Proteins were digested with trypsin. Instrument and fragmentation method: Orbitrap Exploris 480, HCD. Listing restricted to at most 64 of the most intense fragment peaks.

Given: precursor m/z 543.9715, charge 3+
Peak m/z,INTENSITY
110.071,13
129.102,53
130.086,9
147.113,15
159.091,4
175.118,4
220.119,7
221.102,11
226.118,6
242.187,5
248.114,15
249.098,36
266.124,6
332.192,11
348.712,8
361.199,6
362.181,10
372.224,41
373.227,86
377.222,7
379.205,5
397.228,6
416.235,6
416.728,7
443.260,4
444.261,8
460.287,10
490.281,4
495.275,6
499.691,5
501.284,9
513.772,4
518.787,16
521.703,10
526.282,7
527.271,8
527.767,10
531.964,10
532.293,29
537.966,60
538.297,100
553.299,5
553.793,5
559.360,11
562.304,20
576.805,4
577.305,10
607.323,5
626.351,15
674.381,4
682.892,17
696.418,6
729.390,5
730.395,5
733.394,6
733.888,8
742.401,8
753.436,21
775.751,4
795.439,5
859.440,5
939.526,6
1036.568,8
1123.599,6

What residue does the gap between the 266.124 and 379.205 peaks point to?
gap=113.081; residue=leucine or isoleucine (L/I); residue mass=113.084

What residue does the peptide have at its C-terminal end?
Lysine, i.e. K.

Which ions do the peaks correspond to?
y1+ +K: 147.113
y3+ +GQ: 332.192
y4+ +K: 460.287
y5+ +V: 559.360
y6+ +H: 696.418
y6++: 348.712
y7+ +G: 753.436
y7++: 377.222
y9+ +PW: 1036.568
y9++: 518.787
y10+ +S: 1123.599
y10++: 562.304
y11++ +K: 626.351
y12++ +L: 682.892
y13+++ +H: 501.284
b2+ +QH: 266.124
b3+ +L: 379.205
b13++: 742.401
y1-H2O+: 129.102
y1-NH3+: 130.086
y4-NH3+: 443.260
y10-H2O++: 553.299
y10-NH3++: 553.793
y12-NH3++: 674.381
b2-H2O+: 248.114
b2-NH3+: 249.098
b3-H2O+: 361.199
b3-NH3+: 362.181
b4-NH3+: 490.281
b5-NH3+: 577.305
b9-H2O++: 527.271
b9-NH3++: 527.767
b10-H2O++: 576.805
b13-H2O++: 733.394
b13-NH3++: 733.888
precursor-H2O+++: 537.966
precursor-NH3+++: 538.297
int(LK): 242.187
H immonium: 110.071
W immonium: 159.091

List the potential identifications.
QHLKSPWGHVKGQK - 99%